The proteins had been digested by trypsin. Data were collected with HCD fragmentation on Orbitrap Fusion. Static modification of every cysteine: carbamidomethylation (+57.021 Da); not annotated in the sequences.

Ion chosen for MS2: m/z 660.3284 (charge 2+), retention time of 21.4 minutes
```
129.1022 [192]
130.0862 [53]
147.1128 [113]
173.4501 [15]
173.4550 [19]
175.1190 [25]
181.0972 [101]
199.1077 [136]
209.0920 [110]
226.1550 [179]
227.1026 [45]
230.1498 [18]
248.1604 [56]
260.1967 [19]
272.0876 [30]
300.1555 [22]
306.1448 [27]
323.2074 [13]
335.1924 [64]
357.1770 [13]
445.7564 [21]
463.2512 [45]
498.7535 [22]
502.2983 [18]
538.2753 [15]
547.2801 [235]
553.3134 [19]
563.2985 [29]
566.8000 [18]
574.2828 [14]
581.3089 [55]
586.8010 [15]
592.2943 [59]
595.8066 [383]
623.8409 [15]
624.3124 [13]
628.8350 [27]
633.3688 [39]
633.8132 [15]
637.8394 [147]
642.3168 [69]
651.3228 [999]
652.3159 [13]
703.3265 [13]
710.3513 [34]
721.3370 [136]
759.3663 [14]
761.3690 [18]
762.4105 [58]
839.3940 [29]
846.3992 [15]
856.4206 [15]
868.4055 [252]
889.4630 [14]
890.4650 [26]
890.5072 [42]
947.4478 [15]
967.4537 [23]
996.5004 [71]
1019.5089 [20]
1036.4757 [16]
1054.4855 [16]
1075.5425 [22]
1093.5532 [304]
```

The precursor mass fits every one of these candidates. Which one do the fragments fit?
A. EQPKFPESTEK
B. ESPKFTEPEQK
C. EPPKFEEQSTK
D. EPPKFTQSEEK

Answer: C
b and y ion matches: 3 for A, 2 for B, 13 for C and 9 for D.

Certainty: almost certain
Ions assigned: 651.3228 (parent-H2O^2), 595.8066 (y10^2), 1093.5532 (y9), 868.4055 (y7), 547.2801 (y9^2), 129.1022 (y1-H2O), 226.1550 (internal PK), 721.3370 (y6), 199.1077 (a2), 147.1128 (y1), 209.0920 (b2-H2O), 996.5004 (y8), 335.1924 (y3), 592.2943 (y5), 248.1604 (y2), 581.3089 (b5-H2O), 130.0862 (y1-NH3), 227.1026 (b2), 463.2512 (y4), 710.3513 (b6-H2O), 839.3940 (b7-H2O), 306.1448 (b3-H2O), 967.4537 (b8-H2O), 498.7535 (y8^2), 1075.5425 (y9-H2O), 230.1498 (y2-H2O), 1054.4855 (b9-H2O), 538.2753 (y9-H2O^2), 586.8010 (y10-H2O^2), 759.3663 (internal PKFEEQ), 574.2828 (y5-H2O), 703.3265 (y6-H2O), 323.2074 (internal PPK)